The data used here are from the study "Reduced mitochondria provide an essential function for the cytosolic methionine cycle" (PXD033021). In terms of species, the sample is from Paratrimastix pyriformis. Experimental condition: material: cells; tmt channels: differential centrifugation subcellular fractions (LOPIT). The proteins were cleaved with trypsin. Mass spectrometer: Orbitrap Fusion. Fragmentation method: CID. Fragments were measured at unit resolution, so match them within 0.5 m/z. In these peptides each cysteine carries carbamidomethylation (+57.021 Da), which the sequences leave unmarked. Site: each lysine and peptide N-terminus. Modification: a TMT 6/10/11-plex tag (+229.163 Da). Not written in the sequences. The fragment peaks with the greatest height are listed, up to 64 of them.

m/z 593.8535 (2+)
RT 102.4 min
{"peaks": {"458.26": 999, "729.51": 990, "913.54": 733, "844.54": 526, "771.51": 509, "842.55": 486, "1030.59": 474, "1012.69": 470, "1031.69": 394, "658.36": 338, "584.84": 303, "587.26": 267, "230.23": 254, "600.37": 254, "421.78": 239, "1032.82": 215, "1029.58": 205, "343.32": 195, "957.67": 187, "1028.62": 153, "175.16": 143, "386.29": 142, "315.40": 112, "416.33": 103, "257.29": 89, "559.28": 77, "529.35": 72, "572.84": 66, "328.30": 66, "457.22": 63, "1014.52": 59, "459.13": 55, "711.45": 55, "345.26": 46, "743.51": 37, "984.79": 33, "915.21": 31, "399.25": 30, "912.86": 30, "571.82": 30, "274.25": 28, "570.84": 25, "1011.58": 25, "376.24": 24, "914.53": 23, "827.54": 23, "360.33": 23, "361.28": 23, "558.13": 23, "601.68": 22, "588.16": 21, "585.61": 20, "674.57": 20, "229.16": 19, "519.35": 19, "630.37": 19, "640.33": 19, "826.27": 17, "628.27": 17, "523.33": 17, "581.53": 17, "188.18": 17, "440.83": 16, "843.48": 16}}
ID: LDEALAAVR
Confidence: 0.99
Modified residues: only the fixed ones; Elemental formula: C49[13C]4H92N13[15N]O16; Calculated mass: 1185.6920 Da; Precursor mass error: +0.4 ppm; Matched intensity: 70%; Bonds covered: 8 of 8; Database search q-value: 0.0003; Precursor neutral mass: 1185.692 Da
Peak identities: 175.16: y1 | 257.29: y2-NH3 | 274.25: y2 | 315.40: a1 | 328.30: y3-NH3 | 343.32: b1 | 345.26: y3 | 399.25: y4-NH3 | 416.33: y4 | 458.26: b2 | 459.13: b2 iso1 | 529.35: y5 | 584.84: precursor-H2O++ | 587.26: b3 | 588.16: b3 iso1 | 600.37: y6 | 658.36: b4 | 711.45: y7-H2O | 729.51: y7 | 743.51: a5 | 771.51: b5 | 827.54: y8-NH3 | 842.55: b6 | 843.48: b6 iso1 | 844.54: y8 | 913.54: b7 | 914.53: b7 iso1 | 1012.69: b8